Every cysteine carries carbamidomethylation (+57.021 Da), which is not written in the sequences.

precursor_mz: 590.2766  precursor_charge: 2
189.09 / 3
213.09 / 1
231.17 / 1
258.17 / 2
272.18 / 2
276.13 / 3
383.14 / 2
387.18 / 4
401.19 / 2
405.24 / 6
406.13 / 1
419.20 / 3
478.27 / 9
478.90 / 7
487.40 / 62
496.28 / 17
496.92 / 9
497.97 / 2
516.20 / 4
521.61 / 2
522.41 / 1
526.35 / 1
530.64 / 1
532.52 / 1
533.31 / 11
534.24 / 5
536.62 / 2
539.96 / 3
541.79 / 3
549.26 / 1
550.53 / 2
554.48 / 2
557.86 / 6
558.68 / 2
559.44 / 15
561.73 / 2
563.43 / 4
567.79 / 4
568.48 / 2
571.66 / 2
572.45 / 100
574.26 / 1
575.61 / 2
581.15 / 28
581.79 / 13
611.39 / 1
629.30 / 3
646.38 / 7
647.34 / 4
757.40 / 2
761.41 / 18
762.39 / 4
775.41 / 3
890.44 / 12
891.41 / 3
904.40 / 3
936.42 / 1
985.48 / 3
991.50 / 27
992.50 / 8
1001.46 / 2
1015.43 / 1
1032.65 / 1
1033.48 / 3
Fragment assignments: 276.13 [y2], 405.24 [y3], 533.31 [y4], 646.38 [y5], 761.41 [y6], 890.44 [y7], 991.50 [y8], 496.28 [y8^2], 539.96 [y9^2], 189.09 [b2], 419.20 [b4], 534.24 [b5], 647.34 [b6], 775.41 [b7], 904.40 [b8], 1033.48 [b9], 387.18 [y3-H2O], 487.40 [y8-H2O^2], 401.19 [b4-H2O], 581.15 [precursor-H2O^2], 406.13 [y3 iso1], 762.39 [y6 iso1], 891.41 [y7 iso1], 992.50 [y8 iso1]
Candidates:
#1 TSTEDIQEEK | almost certain
Monoisotopic mass: 1178.5303 Da
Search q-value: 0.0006
Observed mass: 1178.539 Da
Cleavage: one end was not made by the enzyme
Order taken from the database: none

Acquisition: Sample conditions: run type: standard; material: synthetic tryptic peptide pool. Acquisition: CID on Orbitrap Fusion ETD. Expect fragment mass errors of up to 0.5 m/z. Sample: chemically synthesised peptides.